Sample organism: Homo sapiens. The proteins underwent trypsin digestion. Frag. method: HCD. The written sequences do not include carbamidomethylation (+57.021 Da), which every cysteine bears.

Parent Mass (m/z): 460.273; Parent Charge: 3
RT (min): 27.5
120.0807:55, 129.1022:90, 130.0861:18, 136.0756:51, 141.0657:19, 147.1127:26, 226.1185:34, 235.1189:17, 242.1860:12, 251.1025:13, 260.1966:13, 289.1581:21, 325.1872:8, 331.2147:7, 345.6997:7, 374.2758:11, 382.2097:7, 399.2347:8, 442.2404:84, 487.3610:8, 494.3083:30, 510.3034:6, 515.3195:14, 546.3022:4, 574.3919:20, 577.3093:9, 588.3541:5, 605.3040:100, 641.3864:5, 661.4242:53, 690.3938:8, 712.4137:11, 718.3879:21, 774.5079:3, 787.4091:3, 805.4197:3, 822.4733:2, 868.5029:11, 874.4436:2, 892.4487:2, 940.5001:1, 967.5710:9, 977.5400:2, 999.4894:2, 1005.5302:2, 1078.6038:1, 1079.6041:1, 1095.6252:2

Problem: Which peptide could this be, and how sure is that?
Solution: GRLDYLSSLKVK
Match confidence: 0.99

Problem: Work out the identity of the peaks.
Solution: [(129.1022, "y1-H2O"), (130.0861, "y1-NH3"), (136.0756, "imm. Y"), (147.1127, "y1"), (242.1860, "internal LK"), (331.2147, "y6(2+)"), (374.2758, "y3"), (442.2404, "b4"), (487.3610, "y4"), (574.3919, "y5"), (577.3093, "a5"), (605.3040, "b5"), (661.4242, "y6"), (690.3938, "a6"), (718.3879, "b6"), (774.5079, "y7"), (787.4091, "b7-H2O"), (805.4197, "b7"), (874.4436, "b8-H2O"), (892.4487, "b8"), (977.5400, "a9"), (1005.5302, "b9")]

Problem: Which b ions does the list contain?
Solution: b4, b5, b6, b7, b8 and b9.